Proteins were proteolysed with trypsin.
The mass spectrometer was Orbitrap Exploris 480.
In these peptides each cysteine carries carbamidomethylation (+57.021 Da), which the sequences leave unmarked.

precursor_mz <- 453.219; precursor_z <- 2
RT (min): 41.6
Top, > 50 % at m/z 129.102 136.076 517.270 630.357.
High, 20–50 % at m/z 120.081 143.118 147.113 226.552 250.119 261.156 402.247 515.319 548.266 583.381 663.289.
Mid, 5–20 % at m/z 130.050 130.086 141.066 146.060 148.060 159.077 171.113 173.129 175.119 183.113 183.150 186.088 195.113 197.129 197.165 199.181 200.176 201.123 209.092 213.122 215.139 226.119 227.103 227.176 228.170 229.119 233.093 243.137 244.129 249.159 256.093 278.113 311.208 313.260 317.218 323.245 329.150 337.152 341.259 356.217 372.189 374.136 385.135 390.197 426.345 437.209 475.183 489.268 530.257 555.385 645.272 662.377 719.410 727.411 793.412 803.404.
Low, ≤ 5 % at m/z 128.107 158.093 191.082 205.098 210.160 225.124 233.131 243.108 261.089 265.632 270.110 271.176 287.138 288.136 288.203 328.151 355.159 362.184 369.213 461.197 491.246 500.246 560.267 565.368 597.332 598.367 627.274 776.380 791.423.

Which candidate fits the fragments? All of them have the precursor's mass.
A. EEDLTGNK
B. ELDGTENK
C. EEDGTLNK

B
The number of matched b and y ions is 4 for A, 9 for B and 4 for C.

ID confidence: 0.90
Peak labels:
y1 +K: 147.113
y2 +N: 261.156
y3 +E: 390.197
y4 +T: 491.246
y5 +G: 548.266
y6 +D: 663.289
y7 +L: 776.380
b2 +EL: 243.137
b6: 645.272
y1-H2O: 129.102
y1-NH3: 130.086
y2-NH3: 244.129
y3-H2O: 372.189
y5-H2O: 530.257
y5-H2O++: 265.632
b2-H2O: 225.124
a2: 215.139